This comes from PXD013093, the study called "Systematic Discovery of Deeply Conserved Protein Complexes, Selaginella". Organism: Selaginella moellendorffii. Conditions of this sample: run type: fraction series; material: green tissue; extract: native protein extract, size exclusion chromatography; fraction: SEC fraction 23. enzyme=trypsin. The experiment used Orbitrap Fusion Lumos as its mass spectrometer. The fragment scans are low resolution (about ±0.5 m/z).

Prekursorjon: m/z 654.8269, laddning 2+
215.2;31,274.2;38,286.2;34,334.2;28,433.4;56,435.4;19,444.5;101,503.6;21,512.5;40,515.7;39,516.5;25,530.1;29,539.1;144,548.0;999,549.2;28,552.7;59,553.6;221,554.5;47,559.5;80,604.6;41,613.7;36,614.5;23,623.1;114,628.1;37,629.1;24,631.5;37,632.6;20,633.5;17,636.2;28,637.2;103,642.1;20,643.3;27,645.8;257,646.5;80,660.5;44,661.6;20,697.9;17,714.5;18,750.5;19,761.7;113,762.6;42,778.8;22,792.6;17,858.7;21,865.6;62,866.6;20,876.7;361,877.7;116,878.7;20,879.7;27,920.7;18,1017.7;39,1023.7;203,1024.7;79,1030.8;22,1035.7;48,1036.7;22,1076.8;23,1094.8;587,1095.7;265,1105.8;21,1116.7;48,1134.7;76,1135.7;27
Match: TIAM(+15.99)DTTDGLVR
ID confidence: near certain, 99%
Competing matches: n/a
Calculated monoisotopic mass: 1307.6391 Da | Mass error: +0.1 ppm | Intensity explained: 75% | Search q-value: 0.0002 | Observed mass: 1307.639 Da
Marked peaks:
- 215.2: b2+
- 433.4: b4+
- 444.5: y4+
- 512.5: y9++
- 539.1: y10-H2O++
- 548.0: y10++
- 559.5: y5+
- 604.6: y11++
- 631.5: b6-H2O+
- 632.6: b6-H2O+ 13C
- 645.8: p-H2O++
- 660.5: y6+
- 661.6: y6+ 13C
- 750.5: b7+
- 761.7: y7+
- 762.6: y7+ 13C
- 858.7: y8-H2O+
- 865.6: b8+
- 866.6: b8+ 13C
- 876.7: y8+
- 877.7: y8+ 13C
- 1017.7: b10-H2O+
- 1023.7: y9+
- 1024.7: y9+ 13C
- 1035.7: b10+
- 1036.7: b10+ 13C
- 1094.8: y10+
- 1095.7: y10+ 13C
- 1116.7: b11-H2O+
- 1134.7: b11+
- 1135.7: b11+ 13C